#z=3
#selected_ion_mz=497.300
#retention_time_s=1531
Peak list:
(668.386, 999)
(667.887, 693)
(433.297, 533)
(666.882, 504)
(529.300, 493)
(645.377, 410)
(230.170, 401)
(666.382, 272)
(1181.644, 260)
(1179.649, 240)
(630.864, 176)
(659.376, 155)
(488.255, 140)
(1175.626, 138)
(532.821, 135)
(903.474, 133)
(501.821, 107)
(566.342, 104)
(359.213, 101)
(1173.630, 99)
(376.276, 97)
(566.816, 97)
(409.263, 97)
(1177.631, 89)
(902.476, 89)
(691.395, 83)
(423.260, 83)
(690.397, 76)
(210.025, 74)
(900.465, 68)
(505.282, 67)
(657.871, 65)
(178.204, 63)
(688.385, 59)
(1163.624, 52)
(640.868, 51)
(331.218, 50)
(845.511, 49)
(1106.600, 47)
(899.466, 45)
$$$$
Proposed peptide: [+229.1629]-EEK[+229.1629]PN[+0.9840]GK[+229.1629], probability 98%
PTMs: a TMT 6/10/11-plex tag on the N-terminus, a TMT 6/10/11-plex tag on K3, deamidation on N5 and a TMT 6/10/11-plex tag on K7
Calculated mass: 1488.8756 Da
Intensity explained: 34%
Fragment ions: 433.30 y2; 529.30 b5^2; 645.38 y4; 230.17 cleaved tag; 488.26 b2; 501.82 y5^2; 566.34 y6^2; 359.21 b1; 376.28 y1; 423.26 b3^2; 331.22 a1; 845.51 b3

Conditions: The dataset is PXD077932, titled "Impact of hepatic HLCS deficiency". Biological source: Mus musculus. Proteins were proteolysed with trypsin. Measured on Orbitrap Fusion Lumos (HCD).